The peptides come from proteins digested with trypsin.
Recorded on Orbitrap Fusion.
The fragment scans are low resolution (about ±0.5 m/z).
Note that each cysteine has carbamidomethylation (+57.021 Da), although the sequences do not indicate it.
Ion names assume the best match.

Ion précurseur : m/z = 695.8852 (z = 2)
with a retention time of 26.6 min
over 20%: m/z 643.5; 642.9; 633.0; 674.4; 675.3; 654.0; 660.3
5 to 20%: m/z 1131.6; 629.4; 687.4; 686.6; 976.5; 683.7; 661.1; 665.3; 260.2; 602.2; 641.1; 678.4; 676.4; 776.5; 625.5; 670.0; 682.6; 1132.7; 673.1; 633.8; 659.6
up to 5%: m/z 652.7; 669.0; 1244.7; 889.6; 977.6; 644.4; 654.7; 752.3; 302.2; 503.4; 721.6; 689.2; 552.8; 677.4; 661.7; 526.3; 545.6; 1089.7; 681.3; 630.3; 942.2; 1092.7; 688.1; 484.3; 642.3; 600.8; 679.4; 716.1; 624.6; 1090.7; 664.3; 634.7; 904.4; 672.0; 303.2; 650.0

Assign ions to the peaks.
| m/z | ion |
|---|---|
| 260.2 | y2 |
| 503.4 | y4 |
| 776.5 | y7 |
| 889.6 | y8 |
| 976.5 | y9 |
| 1089.7 | y10 |
| 302.2 | b3 |
| 1131.6 | b11 |
| 1244.7 | b12 |
| 484.3 | b5-H2O |
| 686.6 | prec-H2O^2 |
| 977.6 | y9 iso1 |
| 1090.7 | y10 iso1 |
| 1132.7 | b11 iso1 |

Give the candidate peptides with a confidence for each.
1. GMIISITGDKDLK (confident)

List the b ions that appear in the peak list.
b3, b11 and b12.

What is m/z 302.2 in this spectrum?
m/z: 302.2 | Ion: b3 | Description: the first 3 residues (GMI), charge 1+

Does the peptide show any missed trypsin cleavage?
1 missed: after K10.